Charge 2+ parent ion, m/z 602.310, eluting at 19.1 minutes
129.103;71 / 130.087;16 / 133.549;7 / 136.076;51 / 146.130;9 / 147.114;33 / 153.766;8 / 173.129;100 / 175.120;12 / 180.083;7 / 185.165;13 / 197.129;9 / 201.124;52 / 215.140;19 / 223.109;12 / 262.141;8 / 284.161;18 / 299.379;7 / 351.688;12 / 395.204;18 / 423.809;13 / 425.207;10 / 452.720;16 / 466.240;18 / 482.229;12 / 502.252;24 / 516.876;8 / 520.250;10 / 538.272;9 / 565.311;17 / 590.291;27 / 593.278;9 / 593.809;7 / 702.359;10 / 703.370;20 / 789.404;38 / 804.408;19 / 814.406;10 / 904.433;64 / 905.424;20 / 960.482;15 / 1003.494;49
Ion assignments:
ion	m/z
Imm-Y	136.076
a(2)	173.129
y(1)	175.120
b(2)	201.124
y(5)^2	351.688
y(6)^2	395.204
b(8)-NH3^2	425.207
y(7)^2	452.720
y(3)	466.240
b(5)	502.252
y(4)	565.311
y(5)	702.359
y(6)	789.404
y(7)	904.433
y(8)	1003.494
Call: SIVDSHVQYR (very high, 99%)
PTMs: none; Monoisotopic mass: 1202.6044 Da; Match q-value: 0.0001; Precursor neutral mass: 1202.605 Da

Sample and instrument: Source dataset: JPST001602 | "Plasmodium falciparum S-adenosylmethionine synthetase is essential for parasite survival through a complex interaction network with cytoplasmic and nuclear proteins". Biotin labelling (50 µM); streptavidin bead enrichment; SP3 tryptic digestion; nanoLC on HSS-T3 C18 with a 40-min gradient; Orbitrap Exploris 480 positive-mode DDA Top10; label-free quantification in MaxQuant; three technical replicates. Recorded for this sample: organism: Plasmodium falciparum; strain: NF54; extract: streptavidin pull-down of biotinylated proteins; method: nanoLC-MS/MS Orbitrap Exploris 480 DDA positive mode. The enzyme used for digestion was trypsin. These are HCD spectra.